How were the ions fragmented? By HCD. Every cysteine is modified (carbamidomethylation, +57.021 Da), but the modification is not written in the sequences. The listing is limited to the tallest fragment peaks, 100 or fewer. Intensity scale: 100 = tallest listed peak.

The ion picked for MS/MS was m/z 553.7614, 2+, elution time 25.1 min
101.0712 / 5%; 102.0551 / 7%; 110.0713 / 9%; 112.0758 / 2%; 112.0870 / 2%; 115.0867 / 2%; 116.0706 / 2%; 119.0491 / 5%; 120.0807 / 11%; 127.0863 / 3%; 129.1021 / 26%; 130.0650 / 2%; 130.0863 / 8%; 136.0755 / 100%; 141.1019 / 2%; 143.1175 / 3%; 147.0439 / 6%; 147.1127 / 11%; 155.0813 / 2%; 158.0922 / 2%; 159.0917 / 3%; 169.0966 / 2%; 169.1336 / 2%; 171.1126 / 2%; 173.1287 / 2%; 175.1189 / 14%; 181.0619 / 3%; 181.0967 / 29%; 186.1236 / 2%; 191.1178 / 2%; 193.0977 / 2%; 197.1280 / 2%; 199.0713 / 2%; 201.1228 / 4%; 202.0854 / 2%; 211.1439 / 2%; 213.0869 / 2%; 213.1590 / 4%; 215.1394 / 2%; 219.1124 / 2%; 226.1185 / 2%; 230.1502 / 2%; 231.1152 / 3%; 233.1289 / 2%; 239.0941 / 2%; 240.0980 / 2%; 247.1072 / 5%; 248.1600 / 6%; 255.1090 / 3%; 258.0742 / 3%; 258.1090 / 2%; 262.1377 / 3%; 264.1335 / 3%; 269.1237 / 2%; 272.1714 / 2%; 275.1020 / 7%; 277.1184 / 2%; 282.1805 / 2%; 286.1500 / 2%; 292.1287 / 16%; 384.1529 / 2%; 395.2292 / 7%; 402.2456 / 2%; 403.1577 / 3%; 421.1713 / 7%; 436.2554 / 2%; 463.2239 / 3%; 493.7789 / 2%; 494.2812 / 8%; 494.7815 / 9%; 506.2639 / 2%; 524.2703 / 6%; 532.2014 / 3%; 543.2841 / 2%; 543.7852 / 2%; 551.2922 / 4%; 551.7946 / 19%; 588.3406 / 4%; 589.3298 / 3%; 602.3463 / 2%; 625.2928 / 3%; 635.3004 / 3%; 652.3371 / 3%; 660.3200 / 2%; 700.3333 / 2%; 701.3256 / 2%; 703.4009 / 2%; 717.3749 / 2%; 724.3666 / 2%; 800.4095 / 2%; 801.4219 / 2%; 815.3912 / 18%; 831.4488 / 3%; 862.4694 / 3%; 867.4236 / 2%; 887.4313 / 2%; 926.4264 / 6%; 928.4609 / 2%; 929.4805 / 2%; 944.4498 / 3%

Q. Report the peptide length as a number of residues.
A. Its length is 8 residues.

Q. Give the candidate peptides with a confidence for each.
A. YQYQEFTK
Reliability: almost certain, 99%
Runners-up: none found

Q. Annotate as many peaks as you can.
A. 147.11 -> y(1)+ | 248.16 -> y(2)+ | 395.23 -> y(3)+ | 524.27 -> y(4)+ | 815.39 -> y(6)+ | 292.13 -> b(2)+ | 129.10 -> y(1)-H2O+ | 130.09 -> y(1)-NH3+ | 230.15 -> y(2)-H2O+ | 506.26 -> y(4)-H2O+ | 635.30 -> y(5)-NH3+ | 926.43 -> y(7)-NH3+ | 463.22 -> y(7)-H2O++ | 275.10 -> b(2)-NH3+ | 264.13 -> a(2)+ | 240.10 -> internal QE-H2O | 258.11 -> internal QE | 277.12 -> internal EF | 403.16 -> internal YQE-H2O | 421.17 -> internal YQE | 101.07 -> Imm-Q | 102.06 -> Imm-E | 120.08 -> Imm-F | 136.08 -> Imm-Y

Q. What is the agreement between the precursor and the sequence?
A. Using the theoretical m/z of 553.7613, one obtains an error of +0.2 ppm.

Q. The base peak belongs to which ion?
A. m/z 136.0755 represents Imm-Y, namely the immonium ion of tyrosine.

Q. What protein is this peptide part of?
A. G patch domain-containing protein 2 (GPATCH2, Q9NW75), residues 199 to 206.